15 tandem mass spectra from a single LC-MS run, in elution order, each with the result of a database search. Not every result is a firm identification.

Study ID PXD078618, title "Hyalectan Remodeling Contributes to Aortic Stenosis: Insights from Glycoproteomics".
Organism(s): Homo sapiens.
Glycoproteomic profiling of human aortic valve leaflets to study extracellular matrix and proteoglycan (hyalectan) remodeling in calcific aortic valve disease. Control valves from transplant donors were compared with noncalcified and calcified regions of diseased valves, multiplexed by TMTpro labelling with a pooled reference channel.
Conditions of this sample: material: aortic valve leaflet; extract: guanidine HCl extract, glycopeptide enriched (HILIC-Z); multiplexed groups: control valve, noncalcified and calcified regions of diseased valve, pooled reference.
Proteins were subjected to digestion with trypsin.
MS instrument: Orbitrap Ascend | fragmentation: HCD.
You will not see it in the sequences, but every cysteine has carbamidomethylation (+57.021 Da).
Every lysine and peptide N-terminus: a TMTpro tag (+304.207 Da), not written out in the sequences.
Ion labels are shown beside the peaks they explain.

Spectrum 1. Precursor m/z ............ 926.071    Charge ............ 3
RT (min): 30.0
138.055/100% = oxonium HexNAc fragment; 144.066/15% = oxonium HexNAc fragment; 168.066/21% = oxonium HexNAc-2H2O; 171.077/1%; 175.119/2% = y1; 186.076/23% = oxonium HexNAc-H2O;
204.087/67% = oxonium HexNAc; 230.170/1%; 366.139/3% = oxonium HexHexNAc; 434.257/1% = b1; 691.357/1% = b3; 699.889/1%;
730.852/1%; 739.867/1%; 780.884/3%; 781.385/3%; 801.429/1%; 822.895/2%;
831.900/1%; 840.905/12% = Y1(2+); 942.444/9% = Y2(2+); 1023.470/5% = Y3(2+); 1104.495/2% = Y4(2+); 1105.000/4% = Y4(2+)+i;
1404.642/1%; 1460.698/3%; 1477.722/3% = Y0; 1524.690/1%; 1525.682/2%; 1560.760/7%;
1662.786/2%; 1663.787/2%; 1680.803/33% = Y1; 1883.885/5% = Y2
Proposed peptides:
1. EEQFN(HexNAc4Hex3)STYR - 90%
PTMs: an N-glycan of composition HexNAc4Hex3 on N5
Observed mass: 2775.191 Da

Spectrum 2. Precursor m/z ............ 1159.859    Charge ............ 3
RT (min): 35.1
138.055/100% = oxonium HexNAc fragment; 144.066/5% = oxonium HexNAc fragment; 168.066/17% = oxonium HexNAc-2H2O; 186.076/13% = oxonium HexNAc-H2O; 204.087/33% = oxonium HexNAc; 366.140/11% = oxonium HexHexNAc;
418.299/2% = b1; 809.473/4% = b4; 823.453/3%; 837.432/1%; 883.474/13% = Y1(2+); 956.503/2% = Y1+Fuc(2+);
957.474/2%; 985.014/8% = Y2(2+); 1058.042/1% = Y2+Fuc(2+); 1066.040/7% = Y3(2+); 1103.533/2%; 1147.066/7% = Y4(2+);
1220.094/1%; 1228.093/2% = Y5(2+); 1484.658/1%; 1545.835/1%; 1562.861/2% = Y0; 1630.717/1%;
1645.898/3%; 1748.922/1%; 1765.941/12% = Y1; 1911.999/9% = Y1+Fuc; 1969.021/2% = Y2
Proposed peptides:
1. LYLDHNNLTR, glycosylated (about 1915 Da of glycan, composition uncertain) - 90%
Observed mass: 3476.555 Da

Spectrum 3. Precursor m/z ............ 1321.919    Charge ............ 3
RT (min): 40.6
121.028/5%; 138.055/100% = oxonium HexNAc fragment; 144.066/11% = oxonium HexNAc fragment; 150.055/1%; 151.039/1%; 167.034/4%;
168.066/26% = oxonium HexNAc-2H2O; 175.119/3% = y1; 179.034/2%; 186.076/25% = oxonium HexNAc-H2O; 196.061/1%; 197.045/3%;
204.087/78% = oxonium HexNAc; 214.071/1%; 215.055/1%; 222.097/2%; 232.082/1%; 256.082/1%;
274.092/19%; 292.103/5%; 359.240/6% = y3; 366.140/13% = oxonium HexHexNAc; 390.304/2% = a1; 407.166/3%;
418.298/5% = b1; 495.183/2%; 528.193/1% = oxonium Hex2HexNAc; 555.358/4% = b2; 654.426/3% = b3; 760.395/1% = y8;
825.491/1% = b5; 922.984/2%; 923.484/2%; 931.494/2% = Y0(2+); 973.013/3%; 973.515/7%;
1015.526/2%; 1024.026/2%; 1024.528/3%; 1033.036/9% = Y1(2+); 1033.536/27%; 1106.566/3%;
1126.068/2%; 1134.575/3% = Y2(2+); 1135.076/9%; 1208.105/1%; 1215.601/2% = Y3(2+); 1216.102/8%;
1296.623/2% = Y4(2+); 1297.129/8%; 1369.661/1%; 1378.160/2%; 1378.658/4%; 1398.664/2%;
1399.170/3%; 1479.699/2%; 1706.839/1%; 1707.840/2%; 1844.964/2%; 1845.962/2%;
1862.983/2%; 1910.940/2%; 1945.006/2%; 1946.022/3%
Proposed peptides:
1. LHVGNYNGTAGDALR with an N-glycan of about 2102 Da, composition not settled - 90%
Observed mass: 3962.735 Da

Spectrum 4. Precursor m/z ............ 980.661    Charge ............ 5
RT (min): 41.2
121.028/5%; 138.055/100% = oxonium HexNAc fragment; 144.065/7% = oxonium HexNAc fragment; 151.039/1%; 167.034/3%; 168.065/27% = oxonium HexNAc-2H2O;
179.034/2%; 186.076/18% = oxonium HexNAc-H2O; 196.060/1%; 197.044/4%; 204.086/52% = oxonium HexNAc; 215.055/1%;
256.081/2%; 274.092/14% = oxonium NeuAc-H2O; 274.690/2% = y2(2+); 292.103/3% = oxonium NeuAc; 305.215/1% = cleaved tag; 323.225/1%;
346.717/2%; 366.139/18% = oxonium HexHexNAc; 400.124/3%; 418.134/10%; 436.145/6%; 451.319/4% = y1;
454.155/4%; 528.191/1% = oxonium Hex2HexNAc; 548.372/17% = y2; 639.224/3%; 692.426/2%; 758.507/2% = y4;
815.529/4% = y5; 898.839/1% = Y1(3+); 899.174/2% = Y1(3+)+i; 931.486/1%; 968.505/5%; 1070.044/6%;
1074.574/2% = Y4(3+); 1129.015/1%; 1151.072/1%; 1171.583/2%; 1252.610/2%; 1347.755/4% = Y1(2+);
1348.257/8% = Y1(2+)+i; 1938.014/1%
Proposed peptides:
1. LHINHNN(HexNAc5Hex5NeuAc2)LTESVGPLPK - 90%
PTMs: an N-glycan of composition HexNAc5Hex5NeuAc2 on N7
Observed mass: 4898.269 Da

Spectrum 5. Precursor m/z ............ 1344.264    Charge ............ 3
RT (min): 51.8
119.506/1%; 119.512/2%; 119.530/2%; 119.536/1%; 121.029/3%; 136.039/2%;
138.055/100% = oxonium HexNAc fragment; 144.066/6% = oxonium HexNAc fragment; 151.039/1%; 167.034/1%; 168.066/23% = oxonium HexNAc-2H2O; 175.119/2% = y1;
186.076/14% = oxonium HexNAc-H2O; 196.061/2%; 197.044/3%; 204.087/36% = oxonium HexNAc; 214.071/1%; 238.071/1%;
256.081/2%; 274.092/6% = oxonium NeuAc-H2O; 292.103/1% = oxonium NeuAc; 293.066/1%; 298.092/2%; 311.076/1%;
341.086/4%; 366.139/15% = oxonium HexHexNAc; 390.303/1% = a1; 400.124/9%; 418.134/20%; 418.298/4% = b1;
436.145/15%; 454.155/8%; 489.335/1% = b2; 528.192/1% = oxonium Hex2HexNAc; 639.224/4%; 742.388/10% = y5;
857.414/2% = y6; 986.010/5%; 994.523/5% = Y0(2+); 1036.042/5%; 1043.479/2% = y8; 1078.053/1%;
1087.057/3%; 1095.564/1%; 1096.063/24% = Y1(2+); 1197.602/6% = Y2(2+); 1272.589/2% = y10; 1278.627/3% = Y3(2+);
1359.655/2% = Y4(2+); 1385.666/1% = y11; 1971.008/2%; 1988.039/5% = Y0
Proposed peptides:
1. LAN(HexNAc4Hex4NeuAc2)LTQGEDQYYLR - 90%
PTMs: an N-glycan of composition HexNAc4Hex4NeuAc2 on N3
Observed mass: 4029.770 Da

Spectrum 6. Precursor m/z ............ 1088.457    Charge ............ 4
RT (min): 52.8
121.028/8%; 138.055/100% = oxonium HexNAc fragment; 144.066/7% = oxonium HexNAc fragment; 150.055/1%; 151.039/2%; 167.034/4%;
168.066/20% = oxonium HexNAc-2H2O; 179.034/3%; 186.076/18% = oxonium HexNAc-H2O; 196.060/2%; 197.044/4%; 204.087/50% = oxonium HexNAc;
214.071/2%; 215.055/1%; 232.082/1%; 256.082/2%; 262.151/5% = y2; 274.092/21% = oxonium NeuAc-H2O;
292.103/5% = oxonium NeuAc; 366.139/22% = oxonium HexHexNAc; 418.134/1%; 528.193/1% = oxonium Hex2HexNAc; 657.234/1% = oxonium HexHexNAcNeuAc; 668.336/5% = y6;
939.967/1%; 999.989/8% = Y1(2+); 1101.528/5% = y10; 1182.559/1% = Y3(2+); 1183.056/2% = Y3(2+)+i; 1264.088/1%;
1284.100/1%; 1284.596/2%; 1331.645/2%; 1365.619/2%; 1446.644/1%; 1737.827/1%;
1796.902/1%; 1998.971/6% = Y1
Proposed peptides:
1. FENQTGFPPPDSR plus an N-glycan near 2555 Da; its composition is open - 90%
Observed mass: 4349.799 Da

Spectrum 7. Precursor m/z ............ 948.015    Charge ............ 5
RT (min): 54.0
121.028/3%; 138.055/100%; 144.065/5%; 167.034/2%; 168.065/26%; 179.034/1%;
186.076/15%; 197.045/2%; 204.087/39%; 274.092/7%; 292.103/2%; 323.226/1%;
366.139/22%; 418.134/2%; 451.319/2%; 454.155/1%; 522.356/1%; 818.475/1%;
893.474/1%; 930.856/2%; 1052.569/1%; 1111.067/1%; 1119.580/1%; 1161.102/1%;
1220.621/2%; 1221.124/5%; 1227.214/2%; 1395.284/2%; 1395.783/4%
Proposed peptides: no reliable match
Observed mass: 4735.039 Da

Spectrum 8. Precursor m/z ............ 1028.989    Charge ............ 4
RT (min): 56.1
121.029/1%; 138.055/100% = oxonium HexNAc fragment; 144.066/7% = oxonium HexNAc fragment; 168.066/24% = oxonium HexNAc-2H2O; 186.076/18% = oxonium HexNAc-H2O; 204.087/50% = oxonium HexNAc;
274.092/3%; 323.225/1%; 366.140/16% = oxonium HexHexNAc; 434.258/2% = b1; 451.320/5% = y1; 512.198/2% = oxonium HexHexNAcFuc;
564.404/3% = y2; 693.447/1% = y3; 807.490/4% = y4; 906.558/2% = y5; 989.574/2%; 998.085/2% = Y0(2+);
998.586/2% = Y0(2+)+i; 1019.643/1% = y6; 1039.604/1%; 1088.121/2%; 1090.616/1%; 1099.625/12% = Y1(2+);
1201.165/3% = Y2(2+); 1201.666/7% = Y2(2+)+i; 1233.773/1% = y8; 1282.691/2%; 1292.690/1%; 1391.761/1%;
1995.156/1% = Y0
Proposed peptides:
1. EVNDTLLVNELK, glycosylated (about 2118 Da of glycan, composition uncertain) - 90%
Observed mass: 4111.927 Da

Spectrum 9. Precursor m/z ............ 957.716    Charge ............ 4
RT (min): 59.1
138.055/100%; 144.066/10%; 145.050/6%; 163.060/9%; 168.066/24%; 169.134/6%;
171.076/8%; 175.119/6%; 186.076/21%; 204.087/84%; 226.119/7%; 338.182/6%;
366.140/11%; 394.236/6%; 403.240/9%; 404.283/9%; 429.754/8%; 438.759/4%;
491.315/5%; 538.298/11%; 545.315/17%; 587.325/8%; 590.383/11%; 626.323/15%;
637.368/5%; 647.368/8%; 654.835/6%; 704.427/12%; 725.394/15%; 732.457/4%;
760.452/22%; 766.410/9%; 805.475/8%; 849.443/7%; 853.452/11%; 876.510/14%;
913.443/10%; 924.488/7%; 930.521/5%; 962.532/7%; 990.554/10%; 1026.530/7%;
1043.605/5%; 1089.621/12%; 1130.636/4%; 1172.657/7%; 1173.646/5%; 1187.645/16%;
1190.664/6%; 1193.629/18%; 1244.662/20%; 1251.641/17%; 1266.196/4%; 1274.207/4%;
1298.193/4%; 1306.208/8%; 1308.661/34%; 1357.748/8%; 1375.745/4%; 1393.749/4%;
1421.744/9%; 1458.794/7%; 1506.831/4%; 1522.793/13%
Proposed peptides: no peptide assigned
Observed mass: 3826.835 Da

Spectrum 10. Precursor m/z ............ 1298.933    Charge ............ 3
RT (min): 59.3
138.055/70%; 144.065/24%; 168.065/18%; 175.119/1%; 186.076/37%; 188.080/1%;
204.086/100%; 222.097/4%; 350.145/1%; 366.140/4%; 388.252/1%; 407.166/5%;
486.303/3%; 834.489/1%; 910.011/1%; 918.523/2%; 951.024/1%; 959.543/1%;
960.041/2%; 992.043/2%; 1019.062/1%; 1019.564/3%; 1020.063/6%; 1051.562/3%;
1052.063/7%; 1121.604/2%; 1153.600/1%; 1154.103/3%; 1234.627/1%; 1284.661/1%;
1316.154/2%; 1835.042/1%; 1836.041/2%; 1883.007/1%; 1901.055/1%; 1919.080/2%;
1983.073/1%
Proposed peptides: no confident match
Observed mass: 3893.777 Da

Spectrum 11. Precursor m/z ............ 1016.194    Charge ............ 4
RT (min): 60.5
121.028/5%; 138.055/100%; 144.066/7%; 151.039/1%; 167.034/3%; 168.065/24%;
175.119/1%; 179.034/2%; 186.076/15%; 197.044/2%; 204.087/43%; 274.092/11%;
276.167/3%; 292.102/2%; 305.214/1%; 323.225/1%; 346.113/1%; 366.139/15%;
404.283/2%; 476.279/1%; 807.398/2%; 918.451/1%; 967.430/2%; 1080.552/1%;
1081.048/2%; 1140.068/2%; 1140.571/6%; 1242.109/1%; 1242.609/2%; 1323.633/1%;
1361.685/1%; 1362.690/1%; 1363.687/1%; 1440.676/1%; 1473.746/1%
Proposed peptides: not identified
Observed mass: 4060.747 Da

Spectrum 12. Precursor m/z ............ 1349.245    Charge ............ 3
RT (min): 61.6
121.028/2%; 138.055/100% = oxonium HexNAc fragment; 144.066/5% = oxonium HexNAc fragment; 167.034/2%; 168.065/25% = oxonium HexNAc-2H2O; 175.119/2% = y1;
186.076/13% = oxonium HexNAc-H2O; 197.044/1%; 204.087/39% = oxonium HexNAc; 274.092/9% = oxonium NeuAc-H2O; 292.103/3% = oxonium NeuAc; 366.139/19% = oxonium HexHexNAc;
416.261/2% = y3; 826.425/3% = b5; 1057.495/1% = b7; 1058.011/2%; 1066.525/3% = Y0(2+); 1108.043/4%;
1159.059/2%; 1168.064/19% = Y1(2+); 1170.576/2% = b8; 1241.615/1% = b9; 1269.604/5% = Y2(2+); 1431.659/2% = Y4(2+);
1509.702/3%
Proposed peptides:
1. GTFTDCALAN(HexNAc4Hex5NeuAc1)MTEQIR - 90%
PTMs: an N-glycan of composition HexNAc4Hex5NeuAc1 on N10
Observed mass: 4044.713 Da

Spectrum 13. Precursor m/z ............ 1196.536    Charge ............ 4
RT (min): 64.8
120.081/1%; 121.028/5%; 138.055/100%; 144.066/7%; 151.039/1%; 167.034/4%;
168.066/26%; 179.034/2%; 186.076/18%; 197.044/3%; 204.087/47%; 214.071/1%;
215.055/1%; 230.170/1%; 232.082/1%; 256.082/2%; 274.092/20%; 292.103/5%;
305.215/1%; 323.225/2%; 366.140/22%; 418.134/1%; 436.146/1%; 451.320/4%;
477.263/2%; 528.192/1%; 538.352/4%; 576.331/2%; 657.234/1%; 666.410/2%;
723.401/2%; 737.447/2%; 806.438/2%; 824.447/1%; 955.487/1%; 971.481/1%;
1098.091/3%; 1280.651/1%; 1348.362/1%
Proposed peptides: no peptide assigned
Observed mass: 4782.115 Da

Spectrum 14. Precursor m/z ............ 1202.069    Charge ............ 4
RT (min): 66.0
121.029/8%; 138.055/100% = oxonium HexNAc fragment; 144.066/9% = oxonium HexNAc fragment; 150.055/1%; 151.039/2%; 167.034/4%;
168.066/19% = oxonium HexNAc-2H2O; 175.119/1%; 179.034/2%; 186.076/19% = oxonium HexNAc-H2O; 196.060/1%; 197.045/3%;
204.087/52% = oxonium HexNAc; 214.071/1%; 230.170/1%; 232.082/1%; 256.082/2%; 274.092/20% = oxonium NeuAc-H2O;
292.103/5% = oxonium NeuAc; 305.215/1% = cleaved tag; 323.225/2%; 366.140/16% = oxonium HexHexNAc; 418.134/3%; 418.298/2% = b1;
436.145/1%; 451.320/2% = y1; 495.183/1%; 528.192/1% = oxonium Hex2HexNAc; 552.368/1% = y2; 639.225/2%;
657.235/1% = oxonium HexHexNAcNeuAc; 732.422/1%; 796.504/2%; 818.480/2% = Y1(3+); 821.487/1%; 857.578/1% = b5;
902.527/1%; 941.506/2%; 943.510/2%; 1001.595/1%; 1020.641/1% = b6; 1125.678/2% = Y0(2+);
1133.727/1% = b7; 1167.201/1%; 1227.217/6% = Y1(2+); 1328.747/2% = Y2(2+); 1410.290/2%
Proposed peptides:
1. LLQVVYLHSNNITK with an N-glycan of about 2555 Da, composition not settled - 90%
Observed mass: 4804.247 Da

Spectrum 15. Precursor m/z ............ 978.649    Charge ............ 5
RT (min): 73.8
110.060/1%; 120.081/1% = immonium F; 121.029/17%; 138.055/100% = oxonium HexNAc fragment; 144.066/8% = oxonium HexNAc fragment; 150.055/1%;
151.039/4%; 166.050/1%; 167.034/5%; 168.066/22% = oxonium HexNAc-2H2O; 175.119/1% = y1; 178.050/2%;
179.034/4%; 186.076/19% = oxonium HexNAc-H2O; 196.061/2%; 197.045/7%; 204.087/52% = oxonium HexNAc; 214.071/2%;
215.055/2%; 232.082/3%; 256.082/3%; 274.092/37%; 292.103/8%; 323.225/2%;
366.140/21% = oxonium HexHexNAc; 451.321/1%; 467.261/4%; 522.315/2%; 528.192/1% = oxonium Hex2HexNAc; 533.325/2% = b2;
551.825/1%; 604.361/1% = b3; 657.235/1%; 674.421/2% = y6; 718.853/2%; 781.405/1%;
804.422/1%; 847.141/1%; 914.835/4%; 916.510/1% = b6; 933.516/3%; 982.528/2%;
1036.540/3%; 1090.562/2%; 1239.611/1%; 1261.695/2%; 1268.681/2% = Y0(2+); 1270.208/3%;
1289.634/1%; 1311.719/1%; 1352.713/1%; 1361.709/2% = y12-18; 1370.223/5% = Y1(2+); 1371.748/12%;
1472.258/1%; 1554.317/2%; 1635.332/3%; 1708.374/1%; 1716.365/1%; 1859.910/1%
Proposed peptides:
1. LDAPTNLQFVNETDSTVLVR, glycosylated (about 2353 Da of glycan, composition uncertain) - 90%
Observed mass: 4888.209 Da